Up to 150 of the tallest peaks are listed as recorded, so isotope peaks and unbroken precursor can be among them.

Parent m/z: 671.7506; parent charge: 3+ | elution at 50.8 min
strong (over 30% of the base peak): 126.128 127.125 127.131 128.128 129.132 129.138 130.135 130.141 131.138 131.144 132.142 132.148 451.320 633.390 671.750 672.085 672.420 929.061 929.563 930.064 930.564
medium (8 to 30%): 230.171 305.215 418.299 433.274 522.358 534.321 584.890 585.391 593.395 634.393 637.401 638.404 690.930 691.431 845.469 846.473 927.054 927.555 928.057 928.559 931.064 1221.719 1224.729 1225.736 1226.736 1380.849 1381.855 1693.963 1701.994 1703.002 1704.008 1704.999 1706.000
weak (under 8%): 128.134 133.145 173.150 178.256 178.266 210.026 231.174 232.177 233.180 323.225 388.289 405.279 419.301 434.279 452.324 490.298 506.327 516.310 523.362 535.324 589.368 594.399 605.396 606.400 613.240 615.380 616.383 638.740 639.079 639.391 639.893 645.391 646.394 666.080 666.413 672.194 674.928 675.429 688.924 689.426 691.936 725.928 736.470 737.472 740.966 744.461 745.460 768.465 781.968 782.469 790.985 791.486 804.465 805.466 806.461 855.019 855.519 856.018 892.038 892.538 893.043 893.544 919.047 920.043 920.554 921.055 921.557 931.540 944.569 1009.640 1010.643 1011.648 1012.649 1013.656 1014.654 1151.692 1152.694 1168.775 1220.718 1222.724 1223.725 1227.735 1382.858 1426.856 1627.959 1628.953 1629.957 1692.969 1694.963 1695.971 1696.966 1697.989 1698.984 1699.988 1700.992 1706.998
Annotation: y1 at 451.320 | y2 at 637.401 | y3 at 736.470 | y4 at 1168.775 | y4(2+) at 584.890 | y6 at 1380.849 | y6(2+) at 690.930 | y8(2+) at 790.985 | b1 at 433.274 | b2 at 534.321 | b3 at 633.390 | b5 at 845.469 | b6(2+) at 639.391 | b7(2+) at 688.924 | b8(2+) at 781.968 | y8-NH3(2+) at 782.469 | b2-H2O at 516.310 | b3-H2O at 615.380 | a1 at 405.279 | a2 at 506.327 | a3 at 605.396 | p-NH3(3+) at 666.080 | p(3+) at 671.750 | internal PDK(tmtpro) at 645.391 | internal VPDK(tmtpro) at 744.461 | cleaved tag at 305.215 | reporter at 126.128 | reporter at 127.125 | reporter at 127.131 | reporter at 128.128 | reporter at 128.134 | reporter at 129.132 | reporter at 129.138 | reporter at 130.135 | reporter at 130.141 | reporter at 131.138 | reporter at 131.144 | reporter at 132.142 | reporter at 132.148 | reporter at 133.145 | b1+i at 434.279 | y1+i at 452.324 | b2+i at 535.324 | y4(2+)+i at 585.391 | a3+i at 606.400 | b3-H2O+i at 616.383 | b3+i at 634.393 | y2+i at 638.404 | b6(2+)+i at 639.893 | p-NH3(3+)+i at 666.413 | b7(2+)+i at 689.426 | y6(2+)+i at 691.431 | y6(2+)+2i at 691.936 | y3+i at 737.472 | internal VPDK(tmtpro)+i at 745.460 | y8(2+)+i at 791.486 | b5+i at 846.473 | y6+i at 1381.855 | y6+2i at 1382.858
Hits:
1. (tmtpro)-QTVPDK(tmtpro)VWK(tmtpro), 99%
Modifications: a TMTpro tag on the N-terminus, a TMTpro tag on K6 and a TMTpro tag on K9
Chemical formula: C75[13C]21H156N16[15N]6O23
Calculated mass: 2012.2240 Da
Cleavages seen: 7 of 8
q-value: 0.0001
Precursor neutral mass: 2012.230 Da

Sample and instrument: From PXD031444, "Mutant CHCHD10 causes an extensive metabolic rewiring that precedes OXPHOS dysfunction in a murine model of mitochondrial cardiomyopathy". Organism: Mus musculus. Sample details: material: heart. Proteins were proteolysed with trypsin. The spectra come from Orbitrap Fusion Lumos, and fragmentation was by HCD.